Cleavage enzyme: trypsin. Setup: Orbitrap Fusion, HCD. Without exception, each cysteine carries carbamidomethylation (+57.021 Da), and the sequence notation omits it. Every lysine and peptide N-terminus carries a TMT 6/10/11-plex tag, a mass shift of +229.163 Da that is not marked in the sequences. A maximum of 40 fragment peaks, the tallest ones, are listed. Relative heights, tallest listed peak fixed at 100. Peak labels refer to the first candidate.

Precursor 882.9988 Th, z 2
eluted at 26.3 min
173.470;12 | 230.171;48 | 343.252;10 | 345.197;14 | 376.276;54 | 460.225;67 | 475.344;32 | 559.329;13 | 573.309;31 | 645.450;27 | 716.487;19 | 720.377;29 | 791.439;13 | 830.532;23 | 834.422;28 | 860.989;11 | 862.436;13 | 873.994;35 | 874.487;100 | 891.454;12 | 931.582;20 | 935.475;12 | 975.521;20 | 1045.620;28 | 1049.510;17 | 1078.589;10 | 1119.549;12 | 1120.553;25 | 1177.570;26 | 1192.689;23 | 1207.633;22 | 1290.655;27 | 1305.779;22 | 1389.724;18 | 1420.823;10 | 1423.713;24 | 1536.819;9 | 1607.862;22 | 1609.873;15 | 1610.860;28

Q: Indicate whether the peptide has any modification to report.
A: Negative.

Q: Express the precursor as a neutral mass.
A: 1763.983 Da [(m/z − 1.00728) × 2].

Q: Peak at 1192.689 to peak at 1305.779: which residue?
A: The peaks are 113.090 apart, matching leucine or isoleucine (L/I) with residue mass 113.084.

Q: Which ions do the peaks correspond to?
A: {"376.28": "y1", "475.34": "y2", "645.45": "y4", "716.49": "y5", "830.53": "y6", "931.58": "y7", "1045.62": "y8", "1192.69": "y9", "1305.78": "y10", "345.20": "b1", "460.23": "b2", "573.31": "b3", "720.38": "b4", "834.42": "b5", "935.48": "b6", "1049.51": "b7", "1120.55": "b8", "1177.57": "b9", "1290.66": "b10", "1389.72": "b11", "873.99": "prec-18(2+)", "874.49": "prec-17(2+)", "230.17": "tag ion"}

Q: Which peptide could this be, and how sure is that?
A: DDLFNTNAGIVK
Match confidence: firm

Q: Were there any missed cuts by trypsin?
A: Missed sites: 0.

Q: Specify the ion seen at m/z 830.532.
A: m/z 830.532 is identified as y6, representing the last 6 residues (NAGIVK), charge 1+.

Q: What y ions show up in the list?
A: y1, y2, y4, y5, y6, y7, y8, y9 and y10.

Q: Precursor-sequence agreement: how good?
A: The calculated m/z is 882.9984, so the error is +0.4 ppm.